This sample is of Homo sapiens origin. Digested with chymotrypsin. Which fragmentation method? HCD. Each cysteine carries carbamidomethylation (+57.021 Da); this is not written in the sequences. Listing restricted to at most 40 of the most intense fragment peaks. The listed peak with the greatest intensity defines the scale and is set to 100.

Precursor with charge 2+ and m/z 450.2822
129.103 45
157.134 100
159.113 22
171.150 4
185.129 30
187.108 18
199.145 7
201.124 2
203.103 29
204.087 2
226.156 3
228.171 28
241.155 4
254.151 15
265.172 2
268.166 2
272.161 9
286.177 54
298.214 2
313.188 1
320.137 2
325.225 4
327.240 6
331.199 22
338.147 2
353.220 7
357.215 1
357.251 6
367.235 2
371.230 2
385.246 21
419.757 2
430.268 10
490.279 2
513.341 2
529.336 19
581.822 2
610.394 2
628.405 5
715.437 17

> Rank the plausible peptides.
AISVVVKPS
Est. probability: 0.99

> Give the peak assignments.
| m/z | ion |
|---|---|
| 157.134 | a2+ |
| 286.177 | internal-SVV |
| 185.129 | b2+ |
| 203.103 | y2+ |
| 228.171 | internal-VK |
| 331.199 | y3+ |
| 159.113 | internal-SV-CO |
| 385.246 | internal-SVVV |
| 529.336 | y5+ |
| 187.108 | internal-SV |
| 715.437 | y7+ |
| 254.151 | b3-H2O+ |
| 430.268 | y4+ |
| 272.161 | b3+ |
| 199.145 | internal-VV |
| 353.220 | b4-H2O+ |
| 327.240 | internal-VVK |
| 628.405 | y6+ |
| 171.150 | internal-VV-CO |
| 325.225 | internal-VKP |
| 226.156 | internal-KP |
| 298.214 | internal-VVV |
| 268.166 | internal-SVV-H2O |
| 610.394 | y6-H2O+ |
| 265.172 | y5++ |
| 201.124 | internal-IS |
| 371.230 | b4+ |
| 313.188 | y3-H2O+ |

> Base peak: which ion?
The peak at m/z 157.134 is the ion a2+, which here means the first 2 residues (AI), charge 1+, minus CO.